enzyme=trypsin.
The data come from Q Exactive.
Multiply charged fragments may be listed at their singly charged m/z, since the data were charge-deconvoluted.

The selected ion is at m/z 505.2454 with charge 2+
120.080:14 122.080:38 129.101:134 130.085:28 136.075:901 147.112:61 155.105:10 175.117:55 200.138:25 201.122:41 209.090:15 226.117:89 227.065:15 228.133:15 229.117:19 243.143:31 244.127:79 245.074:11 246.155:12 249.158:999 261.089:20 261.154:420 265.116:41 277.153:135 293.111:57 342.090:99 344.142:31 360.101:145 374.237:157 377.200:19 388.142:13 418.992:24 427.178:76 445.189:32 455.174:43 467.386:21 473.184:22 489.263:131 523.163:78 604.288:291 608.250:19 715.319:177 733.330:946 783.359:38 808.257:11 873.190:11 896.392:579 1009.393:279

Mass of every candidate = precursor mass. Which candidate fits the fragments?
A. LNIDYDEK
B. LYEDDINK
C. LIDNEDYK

B.

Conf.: 0.99
Interpreted peaks: [(147.112, "y1"), (261.154, "y2"), (374.237, "y3"), (489.263, "y4"), (604.288, "y5"), (733.330, "y6"), (896.392, "y7"), (277.153, "b2"), (129.101, "y1-H2O"), (130.085, "y1-NH3"), (243.143, "y2-H2O"), (244.127, "y2-NH3"), (715.319, "y6-H2O"), (249.158, "a2"), (200.138, "int(IN-CO)"), (201.122, "int(DI-CO)"), (227.065, "int(ED-H2O)"), (228.133, "int(IN)"), (229.117, "int(DI)"), (245.074, "int(ED)"), (265.116, "int(YE-CO)"), (293.111, "int(YE)"), (342.090, "int(EDD-H2O)"), (344.142, "int(DDI)"), (360.101, "int(EDD)"), (473.184, "int(EDDI)"), (523.163, "int(YEDD)"), (136.075, "imm Y")]